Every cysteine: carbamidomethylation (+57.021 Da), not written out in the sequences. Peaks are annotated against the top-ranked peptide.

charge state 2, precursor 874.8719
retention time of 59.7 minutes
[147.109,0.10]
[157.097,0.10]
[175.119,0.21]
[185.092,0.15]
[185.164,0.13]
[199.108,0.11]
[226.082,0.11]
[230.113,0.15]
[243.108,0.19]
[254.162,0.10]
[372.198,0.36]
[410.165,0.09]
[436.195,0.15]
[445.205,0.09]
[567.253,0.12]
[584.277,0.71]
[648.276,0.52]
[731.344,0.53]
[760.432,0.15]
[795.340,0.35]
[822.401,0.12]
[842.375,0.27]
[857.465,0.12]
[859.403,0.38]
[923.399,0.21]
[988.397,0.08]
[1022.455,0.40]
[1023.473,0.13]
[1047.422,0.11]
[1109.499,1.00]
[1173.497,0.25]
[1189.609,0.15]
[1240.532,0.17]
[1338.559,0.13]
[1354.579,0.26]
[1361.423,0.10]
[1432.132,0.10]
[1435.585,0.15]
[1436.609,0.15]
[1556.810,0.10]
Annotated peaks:
m/z 1109.499: y9-64
m/z 584.277: y5-64
m/z 731.344: y6-64
m/z 648.276: y5
m/z 859.403: y7-64
m/z 372.198: y3-64
m/z 795.340: y6
m/z 1354.579: y11-64
m/z 1173.497: y9
m/z 923.399: y7
m/z 175.119: y1
m/z 1240.532: y10-64
m/z 436.195: y3
m/z 185.092: b2-18
m/z 445.205: b4
Possible sequences:
- TTQNMSYQFPDM[+15.9949]NR (99%)
Mods: oxidation on M12
Formula: C72H109N21O26S2
Calculated monoisotopic mass: 1747.7294 Da
Precursor error: -0.1 ppm
Share of listed intensity explained: 61%
Cleavages seen: 7 of 13
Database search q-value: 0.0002
Source protein: Protein FAM154B (g.17427, A0A1B6FNK7)
Protein positions: 164-177
Neutral mass: 1747.729 Da
Residues the ladder does not order: T1-N4, S6-Y7, P10-D11, M12-N13

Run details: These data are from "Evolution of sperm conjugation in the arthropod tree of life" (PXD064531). Experimental condition: organism: Cuerna striata; material: spermatostyles (pooled from several males); extract: SDS-PAGE gel slice, in-gel tryptic digest; fraction: gel slice 2. Protein digestion was performed with trypsin. The measurements were made on Orbitrap Fusion Lumos.